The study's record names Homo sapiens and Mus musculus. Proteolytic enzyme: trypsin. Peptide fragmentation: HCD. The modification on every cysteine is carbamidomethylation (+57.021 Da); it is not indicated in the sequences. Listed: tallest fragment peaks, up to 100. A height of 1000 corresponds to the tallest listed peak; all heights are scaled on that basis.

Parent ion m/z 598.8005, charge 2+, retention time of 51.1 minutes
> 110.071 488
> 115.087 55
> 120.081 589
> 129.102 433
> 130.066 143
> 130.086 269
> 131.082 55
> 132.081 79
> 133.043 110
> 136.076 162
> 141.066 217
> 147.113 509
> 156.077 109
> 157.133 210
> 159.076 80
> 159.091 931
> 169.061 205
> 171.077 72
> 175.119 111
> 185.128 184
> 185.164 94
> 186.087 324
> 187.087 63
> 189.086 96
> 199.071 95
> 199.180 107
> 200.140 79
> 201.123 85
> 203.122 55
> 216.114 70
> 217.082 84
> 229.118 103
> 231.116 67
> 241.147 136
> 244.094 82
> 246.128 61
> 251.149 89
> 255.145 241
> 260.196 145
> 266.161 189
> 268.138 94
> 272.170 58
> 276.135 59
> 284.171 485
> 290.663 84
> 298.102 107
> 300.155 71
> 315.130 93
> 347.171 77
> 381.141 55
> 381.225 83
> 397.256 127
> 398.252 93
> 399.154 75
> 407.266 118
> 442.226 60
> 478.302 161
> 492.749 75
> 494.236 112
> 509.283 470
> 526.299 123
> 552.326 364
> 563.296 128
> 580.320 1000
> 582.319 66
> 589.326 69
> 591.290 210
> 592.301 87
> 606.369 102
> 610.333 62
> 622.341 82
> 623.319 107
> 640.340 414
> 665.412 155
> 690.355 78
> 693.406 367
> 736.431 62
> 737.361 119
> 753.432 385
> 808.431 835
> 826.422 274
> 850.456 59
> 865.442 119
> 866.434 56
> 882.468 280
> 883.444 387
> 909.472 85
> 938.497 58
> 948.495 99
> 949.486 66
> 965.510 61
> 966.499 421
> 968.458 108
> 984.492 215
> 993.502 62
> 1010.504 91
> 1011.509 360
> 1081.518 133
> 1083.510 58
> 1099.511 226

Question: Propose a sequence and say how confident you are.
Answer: ANEEFQAFLK
Estimated confidence: 99%
Also possible: none close

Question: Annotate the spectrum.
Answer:
F immonium: 120.08
y(1)-H2O: 129.10
y(1)-NH3: 130.09
y(1): 147.11
b(2)-NH3: 169.06
b(2): 186.09
y(2): 260.20
b(3)-NH3: 298.10
b(3): 315.13
internal-FQA: 347.17
y(3): 407.27
y(4): 478.30
internal-FQAF: 494.24
y(5)-NH3: 589.33
y(5): 606.37
y(6): 753.43
y(7)-NH3: 865.44
y(7): 882.47
y(8)-H2O: 993.50
y(8): 1011.51

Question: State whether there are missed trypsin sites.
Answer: It has none.

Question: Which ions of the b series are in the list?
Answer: b2 and b3.

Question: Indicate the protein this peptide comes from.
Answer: Nesprin-1 (SYNE1, Q8NF91, Homo sapiens), residues 2492 to 2501; it is shared, with other genes numbering 1.

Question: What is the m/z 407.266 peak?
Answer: m/z 407.266 represents y(3), namely the last 3 residues (FLK), charge 1+.